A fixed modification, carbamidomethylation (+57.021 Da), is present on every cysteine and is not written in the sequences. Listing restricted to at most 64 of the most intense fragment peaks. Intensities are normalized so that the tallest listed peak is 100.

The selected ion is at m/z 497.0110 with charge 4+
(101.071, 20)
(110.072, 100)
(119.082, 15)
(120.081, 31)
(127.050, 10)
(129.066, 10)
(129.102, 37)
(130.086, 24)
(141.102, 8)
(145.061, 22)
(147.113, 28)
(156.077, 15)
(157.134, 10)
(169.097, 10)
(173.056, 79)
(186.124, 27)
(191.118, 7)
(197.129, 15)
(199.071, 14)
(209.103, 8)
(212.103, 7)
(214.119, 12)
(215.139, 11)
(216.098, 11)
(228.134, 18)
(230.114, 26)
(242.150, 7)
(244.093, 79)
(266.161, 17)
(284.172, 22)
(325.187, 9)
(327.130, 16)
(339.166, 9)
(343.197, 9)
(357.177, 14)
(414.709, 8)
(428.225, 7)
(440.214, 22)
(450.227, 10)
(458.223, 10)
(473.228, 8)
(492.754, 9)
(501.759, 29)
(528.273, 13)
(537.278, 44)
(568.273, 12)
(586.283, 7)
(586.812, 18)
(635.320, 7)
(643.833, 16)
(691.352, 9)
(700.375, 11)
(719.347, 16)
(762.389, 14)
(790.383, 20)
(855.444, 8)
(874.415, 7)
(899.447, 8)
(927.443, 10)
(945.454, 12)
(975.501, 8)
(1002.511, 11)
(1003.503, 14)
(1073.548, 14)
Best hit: DGALTQLNVAFSREQAHK
Est. probability: 99%
Modified residues: none | Elemental formula: C85H137N27O28 | Matched intensity: 78% | Bond coverage: 12 of 17 | From protein: NADPH--cytochrome P450 reductase (Por, P37040) | Precursor neutral mass: 1984.015 Da
Peak labels:
101.07,imm Q
110.07,imm H
120.08,imm F
129.07,internal GA
129.10,y1-H2O
130.09,y1-NH3
145.06,a2
147.11,y1
173.06,b2
186.12,internal NV-CO
197.13,internal LT-H2O
209.10,internal AH
212.10,internal TQ-H2O
214.12,internal NV
215.14,internal LT
216.10,a3
228.13,internal LN
230.11,internal TQ
242.15,internal QL
244.09,b3
266.16,y2-H2O
284.17,y2
325.19,internal LTQ-H2O
339.17,b4-H2O
343.20,internal LTQ
357.18,b4
428.23,y7^2
440.21,b5-H2O
458.22,b5
492.75,precursor-NH3^4
501.76,y8^2
528.27,y9-H2O^2
537.28,y9^2
568.27,b6-H2O
586.28,b6
586.81,y10^2
635.32,y11-NH3^2
643.83,y11^2
700.38,y12^2
855.44,y7
1002.51,y8
1073.55,y9

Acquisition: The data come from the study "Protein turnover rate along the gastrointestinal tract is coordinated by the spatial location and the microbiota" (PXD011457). The sample was taken from Mus musculus. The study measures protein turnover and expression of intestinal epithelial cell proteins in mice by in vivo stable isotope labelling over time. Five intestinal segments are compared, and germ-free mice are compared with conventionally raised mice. Experimental condition: fraction: SAX fraction pH 11. The proteins had been digested by trypsin. MS/MS fragmentation: HCD.